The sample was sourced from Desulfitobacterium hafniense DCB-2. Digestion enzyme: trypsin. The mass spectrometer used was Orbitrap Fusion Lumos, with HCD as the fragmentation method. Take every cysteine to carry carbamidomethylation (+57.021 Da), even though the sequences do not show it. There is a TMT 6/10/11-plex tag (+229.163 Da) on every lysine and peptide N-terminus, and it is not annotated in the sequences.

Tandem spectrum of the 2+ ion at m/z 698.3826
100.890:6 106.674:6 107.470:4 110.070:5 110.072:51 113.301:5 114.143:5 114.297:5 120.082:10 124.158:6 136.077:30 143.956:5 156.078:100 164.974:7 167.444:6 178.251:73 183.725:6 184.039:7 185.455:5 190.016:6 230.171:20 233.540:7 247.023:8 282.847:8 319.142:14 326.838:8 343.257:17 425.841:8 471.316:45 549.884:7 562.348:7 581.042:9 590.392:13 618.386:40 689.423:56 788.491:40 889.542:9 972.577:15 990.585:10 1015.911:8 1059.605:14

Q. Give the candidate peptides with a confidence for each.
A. LQFAVTTSYH (secure, 99%)

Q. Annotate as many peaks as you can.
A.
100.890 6 n/a
106.674 6 n/a
107.470 4 n/a
110.070 5 n/a
110.072 51 immonium H
113.301 5 n/a
114.143 5 n/a
114.297 5 n/a
120.082 10 immonium F
124.158 6 n/a
136.077 30 immonium Y
143.956 5 n/a
156.078 100 y1
164.974 7 n/a
167.444 6 n/a
178.251 73 n/a
183.725 6 n/a
184.039 7 n/a
185.455 5 n/a
190.016 6 n/a
230.171 20 cleaved tag
233.540 7 n/a
247.023 8 n/a
282.847 8 n/a
319.142 14 y2
326.838 8 n/a
343.257 17 b1
425.841 8 n/a
471.316 45 b2
549.884 7 n/a
562.348 7 n/a
581.042 9 n/a
590.392 13 a3
618.386 40 b3
689.423 56 b4
788.491 40 b5
889.542 9 b6
972.577 15 b7-H2O
990.585 10 b7
1015.911 8 n/a
1059.605 14 b8-H2O

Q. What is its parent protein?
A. Cytochrome bd ubiquinol oxidase subunit I (Dhaf_1310, B8G248), residues 9 to 18.

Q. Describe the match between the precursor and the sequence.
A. Compared with the calculated m/z (698.3771), the error amounts to +7.8 ppm.

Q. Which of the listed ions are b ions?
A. b1, b2, b3, b4, b5, b6 and b7.